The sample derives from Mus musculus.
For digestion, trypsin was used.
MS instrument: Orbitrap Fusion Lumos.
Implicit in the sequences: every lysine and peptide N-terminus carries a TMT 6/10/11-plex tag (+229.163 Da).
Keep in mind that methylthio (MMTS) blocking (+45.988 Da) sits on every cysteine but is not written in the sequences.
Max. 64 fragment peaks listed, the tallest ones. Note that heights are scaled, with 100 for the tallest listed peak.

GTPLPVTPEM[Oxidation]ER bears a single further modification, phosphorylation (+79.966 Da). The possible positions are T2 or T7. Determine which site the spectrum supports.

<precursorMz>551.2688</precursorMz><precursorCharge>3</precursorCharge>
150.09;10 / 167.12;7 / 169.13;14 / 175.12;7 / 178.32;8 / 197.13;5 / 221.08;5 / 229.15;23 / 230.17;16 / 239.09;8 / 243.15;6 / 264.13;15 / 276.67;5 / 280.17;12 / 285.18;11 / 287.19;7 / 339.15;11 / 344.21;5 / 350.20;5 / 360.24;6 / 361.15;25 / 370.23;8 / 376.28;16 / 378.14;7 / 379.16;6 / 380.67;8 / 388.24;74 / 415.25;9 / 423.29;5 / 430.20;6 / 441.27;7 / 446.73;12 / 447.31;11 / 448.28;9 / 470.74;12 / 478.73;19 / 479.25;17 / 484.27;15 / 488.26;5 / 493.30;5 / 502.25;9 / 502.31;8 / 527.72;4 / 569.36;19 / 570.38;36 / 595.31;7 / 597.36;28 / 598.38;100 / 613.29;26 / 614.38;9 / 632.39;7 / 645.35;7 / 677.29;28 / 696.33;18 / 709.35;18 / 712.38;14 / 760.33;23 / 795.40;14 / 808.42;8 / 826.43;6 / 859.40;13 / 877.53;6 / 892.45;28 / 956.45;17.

The position is T7, as in GTPLPVT[Phospho]PEM[Oxidation]ER. It is T7, and not T2, that fits b2 at 388.24, y8++ at 527.72 and b4 at 598.38.

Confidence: confident
Peaks accounted for: 175.12 [y1], 230.17 [tag ion], 287.19 [b1], 339.15 [y5++], 360.24 [a2], 370.23 [b2-H2O], 378.14 [internal PVT[Phospho]], 380.67 [y6-H3PO4++], 388.24 [b2], 430.20 [y7-H3PO4++], 478.73 [y8-H3PO4++], 527.72 [y8++], 570.38 [a4], 598.38 [b4], 613.29 [y5-CH4SO], 677.29 [y5], 760.33 [y6-H3PO4], 859.40 [y7-H3PO4], 877.53 [b7-H3PO4], 956.45 [y8-H3PO4]